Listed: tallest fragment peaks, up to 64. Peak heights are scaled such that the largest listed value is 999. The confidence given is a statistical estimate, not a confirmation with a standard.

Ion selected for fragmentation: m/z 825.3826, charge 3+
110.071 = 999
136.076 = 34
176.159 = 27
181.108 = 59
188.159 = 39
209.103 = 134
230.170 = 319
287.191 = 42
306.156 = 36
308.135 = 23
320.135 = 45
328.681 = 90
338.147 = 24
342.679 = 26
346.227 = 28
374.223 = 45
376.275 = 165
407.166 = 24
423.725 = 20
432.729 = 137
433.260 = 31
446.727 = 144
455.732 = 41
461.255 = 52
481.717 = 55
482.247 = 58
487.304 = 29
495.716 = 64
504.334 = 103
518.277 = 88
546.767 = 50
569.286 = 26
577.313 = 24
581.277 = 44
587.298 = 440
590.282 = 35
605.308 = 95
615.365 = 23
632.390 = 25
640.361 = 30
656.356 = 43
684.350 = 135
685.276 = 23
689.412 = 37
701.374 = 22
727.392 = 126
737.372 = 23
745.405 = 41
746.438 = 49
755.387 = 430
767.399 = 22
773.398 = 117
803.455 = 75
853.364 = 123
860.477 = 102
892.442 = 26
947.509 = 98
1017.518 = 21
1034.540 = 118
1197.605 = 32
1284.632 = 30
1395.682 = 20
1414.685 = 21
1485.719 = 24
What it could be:
#1 [+229.1629]-GSSGS[+79.9663]PAHAESYSSGGGGQQK[+229.1629] 0.99
Matched intensity: 79%; Protein match: Fos-related antigen 2 (FOSL2, P15408); Protein positions: 15-35; Organism: Homo sapiens; Neutral mass: 2473.126 Da; Residues the ladder does not order: P6-A7, A9-E10
Explained peaks: immonium H (110.07) | immonium Y (136.08) | AH-CO internal (181.11) | AH internal (209.10) | tag ion (230.17) | b1 (287.19) | PAH internal (306.16) | HAE-H2O internal (320.14) | HAE internal (338.15) | a2 (346.23) | b2 (374.22) | y1 (376.28) | a3 (433.26) | b8-H3PO4²⁺ (446.73) | b3 (461.26) | b9-H3PO4²⁺ (482.25) | y2-NH3 (487.30) | b8²⁺ (495.72) | y2 (504.33) | b4 (518.28) | b10-H3PO4²⁺ (546.77) | b5-H3PO4 (587.30) | b11-H3PO4²⁺ (590.28) | y3-NH3 (615.37) | y3 (632.39) | b6-H3PO4 (684.35) | b5 (685.28) | y4 (689.41) | y5 (746.44) | b7-H3PO4 (755.39) | y6 (803.46) | b7 (853.36) | y7 (860.48) | b8-H3PO4 (892.44) | y8 (947.51) | y9-NH3 (1017.52) | y9 (1034.54) | y10 (1197.61) | y11 (1284.63)

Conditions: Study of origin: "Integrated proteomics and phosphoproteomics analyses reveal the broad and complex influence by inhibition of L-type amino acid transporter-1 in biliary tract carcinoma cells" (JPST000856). Sample species: Homo sapiens. Recorded for this sample: strain: KKU-100; material: biliary tract cancer cells; extract: IMAC phosphopeptide enrichment. Digestion of the proteins employed trypsin. Acquisition was done on Q Exactive.